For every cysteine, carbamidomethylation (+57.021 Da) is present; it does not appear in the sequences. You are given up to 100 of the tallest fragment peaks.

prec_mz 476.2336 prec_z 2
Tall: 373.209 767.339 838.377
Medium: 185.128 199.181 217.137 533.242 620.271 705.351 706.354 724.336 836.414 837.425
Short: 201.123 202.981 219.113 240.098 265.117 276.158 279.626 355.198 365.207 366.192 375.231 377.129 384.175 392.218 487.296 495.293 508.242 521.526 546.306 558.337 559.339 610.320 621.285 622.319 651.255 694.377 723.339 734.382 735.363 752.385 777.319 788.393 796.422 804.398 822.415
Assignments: y2+ +Q(deam)K 276.158; y3+ +P 373.209; y4+ +C 533.242; y5+ +S 620.271; y6+ +F 767.339; y6++ 384.175; y7+ +A 838.377; b2+ +IA 185.128; y3-H2O+ 355.198; int(AF) 219.113
Best candidate: IAFSCPQ(deam)K
Confidence: 0.99
Other contenders: n/a
Chemical formula: C42H66N10O13S; Explained intensity: 53%; Bond coverage: 6 of 7; Measured neutral mass: 950.453 Da; Stretches of unproven order: Q7-K8

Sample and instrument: The biological source of the sample is Homo sapiens. Sample details: run type: fraction series; material: cell lysate tryptic digest; method: 2D SCX-RP UHPLC-MS/MS, long gradients; fraction: SCX 20 mM salt step. Enzymatic digestion was performed using trypsin. Fragmentation by HCD.